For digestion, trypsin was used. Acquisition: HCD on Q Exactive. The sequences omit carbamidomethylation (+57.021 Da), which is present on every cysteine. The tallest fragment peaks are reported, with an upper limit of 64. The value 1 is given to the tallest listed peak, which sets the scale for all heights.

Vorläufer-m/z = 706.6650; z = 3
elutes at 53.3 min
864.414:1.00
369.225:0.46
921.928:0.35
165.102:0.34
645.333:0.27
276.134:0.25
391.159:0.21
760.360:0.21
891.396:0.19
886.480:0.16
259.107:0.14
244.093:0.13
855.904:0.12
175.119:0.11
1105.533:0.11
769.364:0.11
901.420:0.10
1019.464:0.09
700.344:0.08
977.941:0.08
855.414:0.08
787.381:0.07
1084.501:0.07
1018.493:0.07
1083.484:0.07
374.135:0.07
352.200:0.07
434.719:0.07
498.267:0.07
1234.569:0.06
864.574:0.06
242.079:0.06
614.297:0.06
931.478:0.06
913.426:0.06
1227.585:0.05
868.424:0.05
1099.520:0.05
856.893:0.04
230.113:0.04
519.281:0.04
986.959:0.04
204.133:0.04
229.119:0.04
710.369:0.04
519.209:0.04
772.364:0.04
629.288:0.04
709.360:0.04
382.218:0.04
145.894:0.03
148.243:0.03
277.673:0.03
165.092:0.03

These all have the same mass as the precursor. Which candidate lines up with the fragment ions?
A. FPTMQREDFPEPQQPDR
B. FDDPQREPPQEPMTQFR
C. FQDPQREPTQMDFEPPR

Result: C, FQDPQREPTQMDFEPPR. Match counts for b and y ions: 1 for A, 1 for B and 16 for C.

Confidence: secure
What each peak is:
175.12: y1
369.23: y3
498.27: y4
645.33: y5
760.36: y6
891.40: y7
1019.46: y8
864.41: y14++
921.93: y15++
276.13: b2
391.16: b3
772.36: b6
901.42: b7
1099.52: b9
1227.59: b10
614.30: b10++
352.20: y3-NH3
855.41: y14-H2O++
855.90: y14-NH3++
913.43: y15-NH3++
259.11: b2-NH3
374.14: b3-NH3
230.11: internal TQ
244.09: internal QD
382.22: internal PQR
709.36: internal PQREPT
Probable co-eluting peptide: HTFSGVASVESSSGEAFHVGK (3+), giving y2 204.13, b7 700.34, y10 1018.49, y11 1105.53, y12 1234.57